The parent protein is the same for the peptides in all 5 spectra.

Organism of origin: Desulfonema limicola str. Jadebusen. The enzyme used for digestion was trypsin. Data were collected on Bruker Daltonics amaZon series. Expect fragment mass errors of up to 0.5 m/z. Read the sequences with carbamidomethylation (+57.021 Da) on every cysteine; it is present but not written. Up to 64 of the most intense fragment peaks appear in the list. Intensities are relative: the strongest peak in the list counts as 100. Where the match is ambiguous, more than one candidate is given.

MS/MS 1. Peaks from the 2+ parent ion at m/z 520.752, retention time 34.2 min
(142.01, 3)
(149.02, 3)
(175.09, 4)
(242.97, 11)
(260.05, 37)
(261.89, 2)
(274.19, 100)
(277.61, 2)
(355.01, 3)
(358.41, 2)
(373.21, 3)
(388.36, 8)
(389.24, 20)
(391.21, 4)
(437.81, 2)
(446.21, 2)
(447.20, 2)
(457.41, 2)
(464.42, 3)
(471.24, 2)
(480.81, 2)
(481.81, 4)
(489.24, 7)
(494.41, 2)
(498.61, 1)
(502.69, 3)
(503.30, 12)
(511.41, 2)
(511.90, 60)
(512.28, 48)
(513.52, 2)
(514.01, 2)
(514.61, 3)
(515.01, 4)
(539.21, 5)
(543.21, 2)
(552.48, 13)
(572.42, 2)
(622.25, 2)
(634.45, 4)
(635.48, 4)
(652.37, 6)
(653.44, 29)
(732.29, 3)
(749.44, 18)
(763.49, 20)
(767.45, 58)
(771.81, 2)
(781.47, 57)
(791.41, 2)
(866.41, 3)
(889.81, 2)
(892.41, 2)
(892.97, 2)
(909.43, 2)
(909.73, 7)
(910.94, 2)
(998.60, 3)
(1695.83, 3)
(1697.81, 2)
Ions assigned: 175.09 = y1 +R | 274.19 = y2 +V | 389.24 = y3 +D | 552.48 = y4 +Y | 653.44 = y5 +T | 781.47 = y6 +Q | 391.21 = y6^2 | 909.73 = y7 +Q | 260.05 = b2 +MQ | 388.36 = b3 +Q | 489.24 = b4 +T | 652.37 = b5 +Y | 767.45 = b6 +D | 866.41 = b7 +V | 763.49 = y6-18 | 242.97 = b2-17 | 471.24 = b4-18 | 634.45 = b5-18 | 749.44 = b6-18 | 511.90 = parent-18^2
Best hit: MQQTYDVR
Conf.: 0.99

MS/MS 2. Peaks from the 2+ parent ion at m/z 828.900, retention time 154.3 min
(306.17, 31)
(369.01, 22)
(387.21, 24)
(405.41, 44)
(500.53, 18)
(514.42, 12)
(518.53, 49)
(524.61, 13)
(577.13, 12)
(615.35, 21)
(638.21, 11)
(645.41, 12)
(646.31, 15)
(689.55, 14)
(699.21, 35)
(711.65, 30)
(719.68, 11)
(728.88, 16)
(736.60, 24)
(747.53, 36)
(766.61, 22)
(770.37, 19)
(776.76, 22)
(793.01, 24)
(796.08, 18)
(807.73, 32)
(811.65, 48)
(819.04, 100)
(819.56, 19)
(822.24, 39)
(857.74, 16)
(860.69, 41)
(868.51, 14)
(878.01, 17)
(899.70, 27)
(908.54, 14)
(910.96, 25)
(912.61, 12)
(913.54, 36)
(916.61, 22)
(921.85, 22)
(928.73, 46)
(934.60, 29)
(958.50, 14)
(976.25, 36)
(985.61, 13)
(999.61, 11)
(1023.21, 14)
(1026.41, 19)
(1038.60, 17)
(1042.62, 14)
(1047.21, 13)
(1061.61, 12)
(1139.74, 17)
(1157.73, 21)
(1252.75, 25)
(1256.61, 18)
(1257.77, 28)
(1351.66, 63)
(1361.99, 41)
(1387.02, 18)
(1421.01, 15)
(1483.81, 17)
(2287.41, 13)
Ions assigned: 306.17 = y2 +MR | 405.41 = y3 +V | 518.53 = y4 +L | 913.54 = y7 +TMY | 1042.62 = y8 +E | 1157.73 = y9 +D | 1256.61 = y10 +V | 728.88 = y12^2 +AE | 500.53 = b5 | 615.35 = b6 +D | 976.25 = b9 +ETM | 1139.74 = b10 +Y | 1252.75 = b11 +L | 1351.66 = b12 +V | 387.21 = y3-18 | 958.50 = b9-18
Best hit: LSAEVDETMYLVMR
Conf.: 0.99

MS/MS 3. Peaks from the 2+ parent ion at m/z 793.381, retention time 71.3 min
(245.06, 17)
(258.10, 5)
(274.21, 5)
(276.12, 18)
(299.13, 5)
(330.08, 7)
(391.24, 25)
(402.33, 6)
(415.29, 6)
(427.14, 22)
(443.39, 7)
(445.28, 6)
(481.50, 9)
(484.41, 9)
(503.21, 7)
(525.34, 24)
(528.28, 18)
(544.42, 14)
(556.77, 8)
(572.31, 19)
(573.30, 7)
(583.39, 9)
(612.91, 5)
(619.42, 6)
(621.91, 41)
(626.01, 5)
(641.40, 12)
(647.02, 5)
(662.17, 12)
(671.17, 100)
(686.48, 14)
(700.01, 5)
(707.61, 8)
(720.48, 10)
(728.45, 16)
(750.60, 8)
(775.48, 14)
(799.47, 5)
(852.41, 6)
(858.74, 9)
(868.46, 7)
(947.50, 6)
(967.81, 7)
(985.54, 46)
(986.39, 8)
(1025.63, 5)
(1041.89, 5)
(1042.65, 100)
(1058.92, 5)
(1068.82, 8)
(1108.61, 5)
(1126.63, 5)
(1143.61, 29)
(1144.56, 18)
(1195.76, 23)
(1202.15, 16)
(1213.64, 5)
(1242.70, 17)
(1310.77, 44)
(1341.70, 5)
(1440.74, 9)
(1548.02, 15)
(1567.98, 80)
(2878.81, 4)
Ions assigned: 276.12 = y2 +EK | 391.24 = y3 +D | 528.28 = y4 +H | 641.40 = y5 +I | 728.45 = y6 +S | 985.54 = y8 +PC | 1042.65 = y9 +G | 1143.61 = y10 +T | 572.31 = y10^2 | 1242.70 = y11 +V | 621.91 = y11^2 | 1341.70 = y12 +V | 671.17 = y12^2 | 245.06 = b2 +LM | 443.39 = b4 +VV | 544.42 = b5 +T | 1195.76 = b11 | 1310.77 = b12 +D | 720.48 = b13^2 +E | 258.10 = y2-18 | 484.41 = y8-18^2 | 1025.63 = y9-17 | 1126.63 = y10-17 | 612.91 = y11-18^2 | 583.39 = b6-18 | 647.02 = b12-18^2 | 415.29 = a4 | 986.39 = y8+i | 1144.56 = y10+i
Best hit: LMVVTGPCSIHDEK
Conf.: 0.99

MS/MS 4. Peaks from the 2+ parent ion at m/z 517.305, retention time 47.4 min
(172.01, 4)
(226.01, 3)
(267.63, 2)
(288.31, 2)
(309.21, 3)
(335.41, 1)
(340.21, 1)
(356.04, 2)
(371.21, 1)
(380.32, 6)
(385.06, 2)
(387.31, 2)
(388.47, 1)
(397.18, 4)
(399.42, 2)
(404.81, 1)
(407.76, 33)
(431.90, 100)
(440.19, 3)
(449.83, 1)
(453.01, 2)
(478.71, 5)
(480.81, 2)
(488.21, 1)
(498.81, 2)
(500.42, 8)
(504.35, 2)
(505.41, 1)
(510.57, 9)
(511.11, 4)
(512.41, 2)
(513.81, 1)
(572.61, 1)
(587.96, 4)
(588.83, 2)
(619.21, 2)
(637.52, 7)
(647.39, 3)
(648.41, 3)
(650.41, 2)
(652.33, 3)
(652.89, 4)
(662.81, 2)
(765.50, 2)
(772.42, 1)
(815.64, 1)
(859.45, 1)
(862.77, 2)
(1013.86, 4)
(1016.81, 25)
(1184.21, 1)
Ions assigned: 387.31 = y3 +VLR | 500.42 = y4 +I | 637.52 = y5 +H | 765.50 = y7 +GA | 431.90 = y8^2 +P | 172.01 = b2 +GN | 397.18 = b5 +PGA | 647.39 = b7 +HI | 309.21 = b4-17 | 380.32 = b5-17
Best hit: GNPGAHIVLR
Conf.: 0.99

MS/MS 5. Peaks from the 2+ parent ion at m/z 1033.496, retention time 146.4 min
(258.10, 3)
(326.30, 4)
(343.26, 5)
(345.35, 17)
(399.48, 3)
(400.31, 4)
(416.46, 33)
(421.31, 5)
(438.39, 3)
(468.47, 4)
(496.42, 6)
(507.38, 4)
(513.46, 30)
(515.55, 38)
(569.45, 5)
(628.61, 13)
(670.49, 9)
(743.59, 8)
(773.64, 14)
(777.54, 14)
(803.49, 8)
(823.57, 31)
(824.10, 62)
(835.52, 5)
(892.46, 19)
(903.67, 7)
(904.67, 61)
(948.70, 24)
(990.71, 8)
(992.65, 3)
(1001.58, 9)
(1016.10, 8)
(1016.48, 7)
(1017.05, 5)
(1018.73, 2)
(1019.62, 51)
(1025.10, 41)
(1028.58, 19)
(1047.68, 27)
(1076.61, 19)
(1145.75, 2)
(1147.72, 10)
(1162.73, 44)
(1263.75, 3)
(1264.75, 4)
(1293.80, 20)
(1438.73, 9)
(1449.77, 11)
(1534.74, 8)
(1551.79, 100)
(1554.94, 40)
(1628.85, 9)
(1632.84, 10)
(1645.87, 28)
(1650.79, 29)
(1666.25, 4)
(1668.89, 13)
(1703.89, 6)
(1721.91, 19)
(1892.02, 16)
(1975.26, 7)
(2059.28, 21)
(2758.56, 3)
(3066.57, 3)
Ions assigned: 345.35 = y3 +GLR | 416.46 = y4 +A | 515.55 = y5 +V | 628.61 = y6 +I | 743.59 = y7 +D | 903.67 = y8 +C | 990.71 = y9 +S | 1047.68 = y10 +G | 1162.73 = y11 +D | 1293.80 = y12 +M | 777.54 = y14^2 +PY | 1668.89 = y15 +D | 948.70 = y17^2 +IN | 513.46 = b5 | 773.64 = b7 +PY | 904.67 = b8 +M | 1019.62 = b9 +D | 1076.61 = b10 +G | 1438.73 = b13 +SCD | 1551.79 = b14 +I | 1650.79 = b15 +V | 1721.91 = b16 +A | 1892.02 = b18 +GL | 399.48 = y4-17 | 496.42 = b5-17 | 1001.58 = b9-18 | 1534.74 = b14-17 | 1632.84 = b15-18 | 1703.89 = b16-18
Best hit: GLINDPYMDGSCDIVAGLR
Conf.: 0.99

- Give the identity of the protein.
  Phospho-2-dehydro-3-deoxyheptonate aldolase (aroF3, A0A975BA40).

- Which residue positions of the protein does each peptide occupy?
  MQQTYDVR (1-8), LMVVTGPCSIHDEK (53-66), LSAEVDETMYLVMR (78-91), GLINDPYMDGSCDIVAGLR (105-123), GNPGAHIVLR (224-233).

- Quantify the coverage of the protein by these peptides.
  65 of 361 amino acid residues (18%).